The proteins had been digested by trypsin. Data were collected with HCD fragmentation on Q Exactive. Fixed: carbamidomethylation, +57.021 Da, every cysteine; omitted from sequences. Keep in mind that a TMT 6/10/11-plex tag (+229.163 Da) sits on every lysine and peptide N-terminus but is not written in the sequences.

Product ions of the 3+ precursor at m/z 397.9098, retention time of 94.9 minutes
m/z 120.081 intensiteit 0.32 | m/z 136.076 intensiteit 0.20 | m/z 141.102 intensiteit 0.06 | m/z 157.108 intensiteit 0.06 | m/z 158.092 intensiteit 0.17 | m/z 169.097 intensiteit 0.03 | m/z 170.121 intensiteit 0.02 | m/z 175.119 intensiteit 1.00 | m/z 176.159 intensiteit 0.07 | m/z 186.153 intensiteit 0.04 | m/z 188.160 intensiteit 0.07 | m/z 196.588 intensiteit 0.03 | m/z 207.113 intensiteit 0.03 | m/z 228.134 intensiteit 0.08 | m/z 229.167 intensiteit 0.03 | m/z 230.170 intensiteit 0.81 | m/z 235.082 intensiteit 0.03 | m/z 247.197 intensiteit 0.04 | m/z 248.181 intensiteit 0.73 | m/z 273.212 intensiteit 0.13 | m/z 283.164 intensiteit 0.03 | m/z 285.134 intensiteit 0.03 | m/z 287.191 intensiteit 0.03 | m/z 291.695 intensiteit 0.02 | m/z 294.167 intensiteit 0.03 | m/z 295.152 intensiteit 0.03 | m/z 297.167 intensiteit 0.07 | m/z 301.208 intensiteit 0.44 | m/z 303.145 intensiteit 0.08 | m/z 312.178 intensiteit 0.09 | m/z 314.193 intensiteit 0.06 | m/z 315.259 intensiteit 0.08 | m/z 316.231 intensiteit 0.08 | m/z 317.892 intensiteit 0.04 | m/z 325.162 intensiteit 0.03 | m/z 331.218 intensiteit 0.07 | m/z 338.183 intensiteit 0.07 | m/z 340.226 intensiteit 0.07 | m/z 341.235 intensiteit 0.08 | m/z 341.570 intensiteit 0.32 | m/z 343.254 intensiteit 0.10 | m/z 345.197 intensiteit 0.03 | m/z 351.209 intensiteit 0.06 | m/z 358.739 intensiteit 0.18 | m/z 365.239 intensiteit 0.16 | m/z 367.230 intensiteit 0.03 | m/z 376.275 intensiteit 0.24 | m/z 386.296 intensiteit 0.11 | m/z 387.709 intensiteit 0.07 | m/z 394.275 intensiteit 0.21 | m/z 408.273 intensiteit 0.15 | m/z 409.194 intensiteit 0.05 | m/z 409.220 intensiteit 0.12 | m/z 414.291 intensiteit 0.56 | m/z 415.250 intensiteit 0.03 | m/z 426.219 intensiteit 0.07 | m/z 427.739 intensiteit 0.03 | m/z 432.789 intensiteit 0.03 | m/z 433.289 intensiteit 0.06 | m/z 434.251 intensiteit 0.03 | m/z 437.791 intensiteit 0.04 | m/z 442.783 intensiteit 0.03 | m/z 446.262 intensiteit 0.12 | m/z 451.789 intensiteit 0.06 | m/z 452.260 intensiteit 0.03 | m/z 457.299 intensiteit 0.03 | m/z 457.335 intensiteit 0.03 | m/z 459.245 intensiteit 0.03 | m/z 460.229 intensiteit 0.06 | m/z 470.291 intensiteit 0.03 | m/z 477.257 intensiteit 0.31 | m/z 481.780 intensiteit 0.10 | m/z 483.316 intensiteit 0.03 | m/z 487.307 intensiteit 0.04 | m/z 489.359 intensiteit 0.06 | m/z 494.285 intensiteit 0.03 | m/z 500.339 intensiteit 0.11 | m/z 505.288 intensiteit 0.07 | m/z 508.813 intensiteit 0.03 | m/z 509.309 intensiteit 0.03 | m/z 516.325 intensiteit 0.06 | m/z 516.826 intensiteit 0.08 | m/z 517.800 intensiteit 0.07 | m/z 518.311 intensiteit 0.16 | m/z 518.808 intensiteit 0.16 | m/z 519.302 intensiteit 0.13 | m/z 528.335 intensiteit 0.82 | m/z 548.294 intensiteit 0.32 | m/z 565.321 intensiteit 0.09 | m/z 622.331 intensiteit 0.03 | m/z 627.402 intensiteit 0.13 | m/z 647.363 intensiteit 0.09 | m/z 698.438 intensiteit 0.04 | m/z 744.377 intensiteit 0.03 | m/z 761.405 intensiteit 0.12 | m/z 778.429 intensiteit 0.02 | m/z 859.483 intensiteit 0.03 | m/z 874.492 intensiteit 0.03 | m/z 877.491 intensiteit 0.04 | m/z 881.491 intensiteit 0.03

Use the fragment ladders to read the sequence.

From precursor m/z 397.9098 and charge 3+, the neutral mass comes to 1190.708 Da.

The y series is read from the C-terminus and starts from water plus a proton (19.018):
y1 175.119: +156.101 = R
y2 331.218: +156.099 = R
y3 494.285: +163.067 = Y
y4 565.321: +71.036 = A
y6 778.429: +213.108 = tentatively G + R, or N + V, order unknown
MH+ exceeds the last y ion by 413.29, corresponding to tentatively A + L/I, after taking off the terminal +229.16, order unknown

b series from the N-terminal end, starting value H+ (1.007):
b1 301.208: +300.201 = A with the terminal +229.16
b2 414.291: +113.083 = L/I
b3 528.335: +114.044 = N
b4 627.402: +99.067 = V
b5 698.438: +71.036 = A
Mass difference, last b ion to MH+ minus H2O: 475.27 = an unread stretch

The matching sequence is ALNVAYRR, which has a calculated mass of 1190.709 Da. Note that the steps do not separate L from I.

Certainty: secure
Fragment annotation:
| m/z | ion |
|---|---|
| 136.076 | imm Y |
| 157.108 | y1-H2O |
| 158.092 | y1-NH3 |
| 175.119 | y1 |
| 228.134 | internal LN |
| 230.170 | tag ion |
| 273.212 | a1 |
| 283.164 | y4^2 |
| 301.208 | b1 |
| 314.193 | y2-NH3 |
| 331.218 | y2 |
| 386.296 | a2 |
| 414.291 | b2 |
| 446.262 | y7^2 |
| 477.257 | y3-NH3 |
| 494.285 | y3 |
| 500.339 | a3 |
| 509.309 | b7^2 |
| 528.335 | b3 |
| 548.294 | y4-NH3 |
| 565.321 | y4 |
| 627.402 | b4 |
| 647.363 | y5-NH3 |
| 698.438 | b5 |
| 761.405 | y6-NH3 |
| 778.429 | y6 |
| 874.492 | y7-NH3 |